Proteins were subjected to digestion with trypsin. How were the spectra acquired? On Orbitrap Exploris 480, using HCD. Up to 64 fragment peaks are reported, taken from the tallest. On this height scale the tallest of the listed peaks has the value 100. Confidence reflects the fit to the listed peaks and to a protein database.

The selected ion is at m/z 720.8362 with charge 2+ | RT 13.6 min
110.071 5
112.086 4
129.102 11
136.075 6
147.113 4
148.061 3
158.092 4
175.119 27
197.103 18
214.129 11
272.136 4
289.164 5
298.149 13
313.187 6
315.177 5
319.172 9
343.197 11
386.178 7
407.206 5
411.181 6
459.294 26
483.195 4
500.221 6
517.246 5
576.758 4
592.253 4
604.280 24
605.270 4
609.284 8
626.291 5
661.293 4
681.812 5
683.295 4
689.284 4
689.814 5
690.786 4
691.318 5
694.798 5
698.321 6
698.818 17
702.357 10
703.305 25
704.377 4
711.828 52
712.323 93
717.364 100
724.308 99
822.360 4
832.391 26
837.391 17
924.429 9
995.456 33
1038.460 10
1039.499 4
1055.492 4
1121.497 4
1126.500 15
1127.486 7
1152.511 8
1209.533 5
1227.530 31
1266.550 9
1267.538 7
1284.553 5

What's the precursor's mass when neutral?
Neutral mass = 2 × (m/z − 1.00728) = 1439.658 Da.

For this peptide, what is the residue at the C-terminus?
Arginine, symbol R.

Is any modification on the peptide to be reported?
No reportable modification.

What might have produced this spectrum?
GRTMYDISNNNR (prob. 0.99)

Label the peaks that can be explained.
175.119 y1 +R; 289.164 y2 +N; 517.246 y4 +NN; 604.280 y5 +S; 717.364 y6 +I; 832.391 y7 +D; 995.456 y8 +Y; 1126.500 y9 +M; 1227.530 y10 +T; 214.129 b2 +GR; 315.177 b3 +T; 609.284 b5 +MY; 724.308 b6 +D; 837.391 b7 +I; 924.429 b8 +S; 1038.460 b9 +N; 1152.511 b10 +N; 576.758 b10²⁺; 1266.550 b11 +N; 158.092 y1-NH3; 272.136 y2-NH3; 386.178 y3-NH3; 500.221 y4-NH3; 1209.533 y10-H2O; 605.270 y10-H2O²⁺; 197.103 b2-NH3; 298.149 b3-NH3; 592.253 b5-NH3; 711.828 prec-H2O²⁺; 712.323 prec-NH3²⁺; 112.086 immonium R-NH3; 136.075 immonium Y

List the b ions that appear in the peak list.
b2, b3, b5, b6, b7, b8, b9, b10 and b11.

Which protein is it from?
Peptidase S11 D-alanyl-D-alanine carboxypeptidase 1 (Amuc_1480, B2UL29), residues 211 to 222.

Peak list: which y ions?
y1, y2, y4, y5, y6, y7, y8, y9 and y10.